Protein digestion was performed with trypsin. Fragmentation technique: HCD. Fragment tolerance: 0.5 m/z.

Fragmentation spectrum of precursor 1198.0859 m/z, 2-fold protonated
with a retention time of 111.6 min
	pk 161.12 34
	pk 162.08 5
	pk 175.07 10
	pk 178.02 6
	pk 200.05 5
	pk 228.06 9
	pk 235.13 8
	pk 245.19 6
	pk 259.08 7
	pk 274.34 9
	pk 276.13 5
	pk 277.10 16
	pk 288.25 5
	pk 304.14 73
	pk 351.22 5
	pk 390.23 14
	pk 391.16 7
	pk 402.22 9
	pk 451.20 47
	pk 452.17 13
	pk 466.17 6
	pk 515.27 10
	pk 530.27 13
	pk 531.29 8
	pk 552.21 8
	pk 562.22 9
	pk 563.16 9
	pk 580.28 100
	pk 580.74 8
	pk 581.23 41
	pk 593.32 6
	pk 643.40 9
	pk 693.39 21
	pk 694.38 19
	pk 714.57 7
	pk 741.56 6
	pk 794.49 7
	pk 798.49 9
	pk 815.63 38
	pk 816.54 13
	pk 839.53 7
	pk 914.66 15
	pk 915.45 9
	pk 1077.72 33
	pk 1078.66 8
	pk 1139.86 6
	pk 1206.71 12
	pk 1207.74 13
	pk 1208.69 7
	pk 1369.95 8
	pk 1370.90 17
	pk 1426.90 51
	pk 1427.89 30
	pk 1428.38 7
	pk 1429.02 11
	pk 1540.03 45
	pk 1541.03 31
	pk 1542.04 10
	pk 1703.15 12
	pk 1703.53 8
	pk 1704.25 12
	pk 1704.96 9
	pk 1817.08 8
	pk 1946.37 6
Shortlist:
* (+57.02)-MDFELYLGYEYVTALQNLR (possible)
* MD(+57.02)FELYLGYEYVTALQNLR (unlikely)
* M(+57.02)DFELYLGYEYVTALQNLR (unlikely)
The site of the modification is ambiguous.
Peaks accounted for under the best match:
	pk 161.12 34 a1
	pk 162.08 5 ?
	pk 175.07 10 y1
	pk 178.02 6 ?
	pk 200.05 5 ?
	pk 228.06 9 ?
	pk 235.13 8 ?
	pk 245.19 6 ?
	pk 259.08 7 ?
	pk 274.34 9 ?
	pk 276.13 5 a2
	pk 277.10 16 ?
	pk 288.25 5 y2
	pk 304.14 73 b2
	pk 351.22 5 ?
	pk 390.23 14 ?
	pk 391.16 7 ?
	pk 402.22 9 y3
	pk 451.20 47 b3
	pk 452.17 13 b3 M+1
	pk 466.17 6 ?
	pk 515.27 10 ?
	pk 530.27 13 y4
	pk 531.29 8 ?
	pk 552.21 8 a4
	pk 562.22 9 b4-H2O
	pk 563.16 9 ?
	pk 580.28 100 b4
	pk 580.74 8 ?
	pk 581.23 41 ?
	pk 593.32 6 ?
	pk 643.40 9 y5
	pk 693.39 21 b5
	pk 694.38 19 ?
	pk 714.57 7 y6
	pk 741.56 6 ?
	pk 794.49 7 ?
	pk 798.49 9 y7-NH3
	pk 815.63 38 y7
	pk 816.54 13 y7 M+1
	pk 839.53 7 b6-NH3
	pk 914.66 15 y8
	pk 915.45 9 ?
	pk 1077.72 33 y9
	pk 1078.66 8 y9 M+1
	pk 1139.86 6 ?
	pk 1206.71 12 y10
	pk 1207.74 13 ?
	pk 1208.69 7 ?
	pk 1369.95 8 y11
	pk 1370.90 17 ?
	pk 1426.90 51 y12
	pk 1427.89 30 y12 M+1
	pk 1428.38 7 ?
	pk 1429.02 11 ?
	pk 1540.03 45 y13
	pk 1541.03 31 y13 M+1
	pk 1542.04 10 ?
	pk 1703.15 12 y14
	pk 1703.53 8 ?
	pk 1704.25 12 ?
	pk 1704.96 9 ?
	pk 1817.08 8 ?
	pk 1946.37 6 ?